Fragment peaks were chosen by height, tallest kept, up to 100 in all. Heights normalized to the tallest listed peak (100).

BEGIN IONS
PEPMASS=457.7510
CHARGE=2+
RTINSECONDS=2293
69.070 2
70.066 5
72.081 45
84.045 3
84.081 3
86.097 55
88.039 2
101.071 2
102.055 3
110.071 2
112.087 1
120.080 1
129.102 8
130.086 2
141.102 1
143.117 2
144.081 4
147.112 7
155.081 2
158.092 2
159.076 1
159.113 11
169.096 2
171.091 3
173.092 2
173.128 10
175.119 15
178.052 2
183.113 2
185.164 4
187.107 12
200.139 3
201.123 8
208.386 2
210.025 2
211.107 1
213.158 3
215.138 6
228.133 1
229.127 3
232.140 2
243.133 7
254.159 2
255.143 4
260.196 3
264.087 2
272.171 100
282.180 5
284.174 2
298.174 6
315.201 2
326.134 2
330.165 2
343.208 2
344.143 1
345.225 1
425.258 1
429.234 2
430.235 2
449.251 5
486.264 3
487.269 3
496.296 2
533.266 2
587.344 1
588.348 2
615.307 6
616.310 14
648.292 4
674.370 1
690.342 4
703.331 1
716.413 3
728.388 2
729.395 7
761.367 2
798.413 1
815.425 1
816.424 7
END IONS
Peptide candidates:
1. VSIEVDPR - secure
Calculated monoisotopic mass: 913.4869 Da
Precursor mass error: +0.6 ppm
Bond coverage: 6 of 7
Species: Amycolatopsis mediterranei
Measured neutral mass: 913.487 Da
Order not fixed by the main ion series: V5-D6
Peak identities: y1 +R = 175.119; y2 +P = 272.171; y4 +VD = 486.264; y5 +E = 615.307; y6 +I = 728.388; y7 +S = 815.425; b2 +VS = 187.107; b4 +IE = 429.234; y1-NH3 = 158.092; y2-H2O = 254.159; y2-NH3 = 255.143; b2-H2O = 169.096; b3-H2O = 282.180; a2 = 159.113; int SI-CO = 173.128; int SI-H2O = 183.113; int SI = 201.123; int IE-CO = 215.138; int IE = 243.133; int EVD-H2O = 326.134; int SIE = 330.165; int EVD = 344.143; Imm-P = 70.066; Imm-V = 72.081; Imm-E-H2O = 84.045; Imm-L/I = 86.097; Imm-D = 88.039; Imm-E = 102.055; Imm-R-NH3 = 112.087

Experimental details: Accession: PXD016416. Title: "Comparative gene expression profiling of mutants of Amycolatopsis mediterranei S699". Source organism: Amycolatopsis mediterranei S699. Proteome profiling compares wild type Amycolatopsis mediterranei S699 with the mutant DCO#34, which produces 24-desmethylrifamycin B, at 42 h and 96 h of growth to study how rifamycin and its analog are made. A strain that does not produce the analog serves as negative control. Recorded for this sample: material: cells. Digestion: trypsin. MS instrument: Q Exactive.